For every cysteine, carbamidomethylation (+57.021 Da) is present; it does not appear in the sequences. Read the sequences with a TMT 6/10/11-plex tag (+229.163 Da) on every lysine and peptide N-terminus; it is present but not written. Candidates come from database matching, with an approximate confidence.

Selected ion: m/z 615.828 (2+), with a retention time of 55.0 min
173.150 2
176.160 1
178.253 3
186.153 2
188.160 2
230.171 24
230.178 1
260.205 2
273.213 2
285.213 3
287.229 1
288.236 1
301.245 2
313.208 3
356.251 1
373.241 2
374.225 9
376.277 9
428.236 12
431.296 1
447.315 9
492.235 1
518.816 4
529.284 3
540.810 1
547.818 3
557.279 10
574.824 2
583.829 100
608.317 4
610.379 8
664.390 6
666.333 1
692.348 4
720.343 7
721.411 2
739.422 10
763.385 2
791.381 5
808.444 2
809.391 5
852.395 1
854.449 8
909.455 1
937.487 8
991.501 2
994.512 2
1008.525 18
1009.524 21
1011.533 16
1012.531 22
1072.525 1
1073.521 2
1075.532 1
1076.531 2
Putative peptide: M[+15.9949]DSNLIHR
Estimated confidence: 0.90
PTMs: oxidation on M1; Theoretical neutral mass: 1229.6389 Da; Organism: Desulfitobacterium hafniense; Observed mass: 1229.641 Da; Stretches of unproven order: S3-R8
Fragment matches: 230.171 (tag ion); 428.236 (b(2)-CH4SO); 492.235 (b(2)); 583.829 (p-CH4SO 2+); 721.411 (y(6)-H2O); 739.422 (y(6)); 854.449 (y(7))

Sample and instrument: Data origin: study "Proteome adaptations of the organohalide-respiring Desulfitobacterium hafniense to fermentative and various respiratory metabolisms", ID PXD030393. The specimen is from Desulfitobacterium hafniense DCB-2. Conditions of this sample: strain: DCB-2; material: cells; extract: OFF-Gel peptide fraction; fraction: 01. Protein digestion was performed with trypsin. Fragmentation was carried out by HCD, with Orbitrap Fusion Lumos as the instrument.